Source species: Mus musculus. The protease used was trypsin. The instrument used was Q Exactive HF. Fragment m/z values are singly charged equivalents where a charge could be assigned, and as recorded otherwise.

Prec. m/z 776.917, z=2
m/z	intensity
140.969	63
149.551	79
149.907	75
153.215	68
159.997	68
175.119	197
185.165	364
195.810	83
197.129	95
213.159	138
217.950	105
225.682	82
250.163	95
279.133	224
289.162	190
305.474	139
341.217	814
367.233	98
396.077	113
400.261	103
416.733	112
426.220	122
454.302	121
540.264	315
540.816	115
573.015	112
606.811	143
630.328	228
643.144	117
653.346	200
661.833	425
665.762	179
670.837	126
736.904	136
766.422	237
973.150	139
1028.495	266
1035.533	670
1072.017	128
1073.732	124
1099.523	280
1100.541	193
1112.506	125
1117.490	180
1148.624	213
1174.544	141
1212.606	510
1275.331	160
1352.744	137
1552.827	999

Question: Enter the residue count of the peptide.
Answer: Peptide length = 13 residues.

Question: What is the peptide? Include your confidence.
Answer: LVQLADM(ox)LLNHNR
Estimated confidence: high
Could also be: -

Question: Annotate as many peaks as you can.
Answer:
| m/z | ion |
|---|---|
| 1552.827 | p |
| 341.217 | b3 |
| 1035.533 | y9-64 |
| 1212.606 | y10 |
| 661.833 | y11-18^2 |
| 185.165 | a2 |
| 540.264 | y4 |
| 1099.523 | y9 |
| 1028.495 | y8 |
| 766.422 | y6 |
| 653.346 | y5 |
| 175.119 | y1 |
| 289.162 | y2 |
| 606.811 | y10^2 |
| 213.159 | b2 |
| 670.837 | y11^2 |
| 426.220 | y3 |
| 454.302 | b4 |

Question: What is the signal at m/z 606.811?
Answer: At m/z 606.811: y10^2, corresponding to the last 10 residues (LADMLLNHNR), charge 2+.

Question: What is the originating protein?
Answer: Myb-binding protein 1A (Mybbp1a, Q7TPV4), residues 543 to 555.

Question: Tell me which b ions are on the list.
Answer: b2, b3 and b4.

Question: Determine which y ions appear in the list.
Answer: y1, y2, y3, y4, y5, y6, y8, y9, y10 and y11.